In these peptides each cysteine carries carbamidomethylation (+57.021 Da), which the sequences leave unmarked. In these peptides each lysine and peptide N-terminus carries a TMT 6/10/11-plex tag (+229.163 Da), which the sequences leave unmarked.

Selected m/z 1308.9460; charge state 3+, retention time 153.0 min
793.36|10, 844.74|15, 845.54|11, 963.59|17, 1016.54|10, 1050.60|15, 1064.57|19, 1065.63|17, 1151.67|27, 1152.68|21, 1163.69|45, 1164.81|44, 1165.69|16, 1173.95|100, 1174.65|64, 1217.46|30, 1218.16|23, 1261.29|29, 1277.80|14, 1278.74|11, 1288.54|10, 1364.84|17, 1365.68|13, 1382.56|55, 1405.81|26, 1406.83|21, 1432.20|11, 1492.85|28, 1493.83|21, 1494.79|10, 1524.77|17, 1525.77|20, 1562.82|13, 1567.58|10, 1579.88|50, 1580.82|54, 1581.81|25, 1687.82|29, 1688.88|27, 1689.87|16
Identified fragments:
- y6, 793.36
- y8 +GL, 963.59
- y9 +S, 1050.60
- y10 +T, 1151.67
- y13 +GGV, 1364.84
- y14 +C, 1524.77
- y15 +Y, 1687.82
- y15++, 844.74
- y21++, 1173.95
- y22++ +S, 1217.46
- b7, 1064.57
- b8 +V, 1163.69
- b9 +N, 1277.80
- b10 +Q, 1405.81
- b11 +S, 1492.85
- b12 +S, 1579.88
- b12-NH3, 1562.82
- y10 isotope, 1152.68
- b9 isotope, 1278.74
- y13 isotope, 1365.68
- b10 isotope, 1406.83
- b11 isotope, 1493.83
- y14 isotope, 1525.77
- b12 isotope, 1580.82
- y15 isotope, 1688.88
Best match: QLSYDEVVNQSSPSNCTVYCGGVTSGLTEQLM[Oxidation]R
Probability: 90%
Mods: oxidation on M32
Formula: C160[13C]4H263N44[15N]O60S3
Calculated monoisotopic mass: 3923.8179 Da
Precursor error: -0.4 ppm
Matched intensity: 65%
Backbone bonds with an ion: 13 of 32
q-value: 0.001
Protein match: Cytotoxic granule associated RNA binding protein TIA1 (TIA1, P31483)
Order not fixed by the main ion series: Q1-V7, P13-V18, G21-V23, G26-L27, T28-R33

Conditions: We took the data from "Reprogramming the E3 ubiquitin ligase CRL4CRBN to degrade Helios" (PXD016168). Source species: Homo sapiens. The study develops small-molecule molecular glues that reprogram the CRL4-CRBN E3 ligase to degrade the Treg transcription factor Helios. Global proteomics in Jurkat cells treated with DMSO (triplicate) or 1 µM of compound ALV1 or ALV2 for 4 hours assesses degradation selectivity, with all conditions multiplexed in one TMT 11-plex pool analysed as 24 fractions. Recorded for this sample: run type: fraction series; strain: Jurkat; material: cells; health: T-cell acute lymphoblastic leukemia cell line; time: 4 hours; tmt channels: vehicle (DMSO) x3, ALV1 1 µM, ALV2 1 µM; fraction: 10. Digestion enzyme: trypsin. Tandem mass spectra were obtained on Orbitrap Fusion Lumos by means of CID fragmentation. Fragment masses are of low resolution, good to about 0.5 m/z.